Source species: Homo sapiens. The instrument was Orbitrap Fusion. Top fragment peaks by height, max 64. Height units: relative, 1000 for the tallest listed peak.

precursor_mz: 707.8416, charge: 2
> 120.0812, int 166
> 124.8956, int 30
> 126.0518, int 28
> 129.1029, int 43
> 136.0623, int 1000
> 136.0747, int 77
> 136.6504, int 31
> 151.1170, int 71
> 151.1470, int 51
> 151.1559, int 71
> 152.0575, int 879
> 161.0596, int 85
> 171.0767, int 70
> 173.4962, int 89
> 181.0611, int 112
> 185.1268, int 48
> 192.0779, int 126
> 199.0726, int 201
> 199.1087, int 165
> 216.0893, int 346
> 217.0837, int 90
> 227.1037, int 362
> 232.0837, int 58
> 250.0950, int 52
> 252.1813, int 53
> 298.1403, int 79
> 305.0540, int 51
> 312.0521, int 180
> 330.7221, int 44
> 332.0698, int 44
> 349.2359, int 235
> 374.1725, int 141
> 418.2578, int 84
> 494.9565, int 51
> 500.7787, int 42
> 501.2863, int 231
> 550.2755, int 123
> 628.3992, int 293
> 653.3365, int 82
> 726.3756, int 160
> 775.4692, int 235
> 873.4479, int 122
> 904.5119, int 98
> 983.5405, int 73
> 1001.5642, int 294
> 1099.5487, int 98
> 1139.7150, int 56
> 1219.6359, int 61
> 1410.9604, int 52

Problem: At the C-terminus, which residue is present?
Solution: K = lysine.

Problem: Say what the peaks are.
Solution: 252.1813 = y2, 349.2359 = y3, 726.3756 = y6, 873.4479 = y7, 1099.5487 = y9, 550.2755 = y9++, 217.0837 = b2, 418.2578 = y4-H3PO4, 628.3992 = y6-H3PO4, 775.4692 = y7-H3PO4, 904.5119 = y8-H3PO4, 1001.5642 = y9-H3PO4, 501.2863 = y9-H3PO4++, 199.0726 = b2-H2O, 298.1403 = b3-H2O, 374.1725 = int PEF, 120.0812 = immonium F

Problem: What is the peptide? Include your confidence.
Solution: ESVPEFPLS[Phospho]PPK[Label:13C(6)15N(2)]
Confidence: firm, 99%

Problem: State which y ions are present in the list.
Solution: y2, y3, y6, y7 and y9.

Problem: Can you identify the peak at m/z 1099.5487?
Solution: mz=1099.5487; ion=y9; description=the last 9 residues (PEFPLSPPK), charge 1+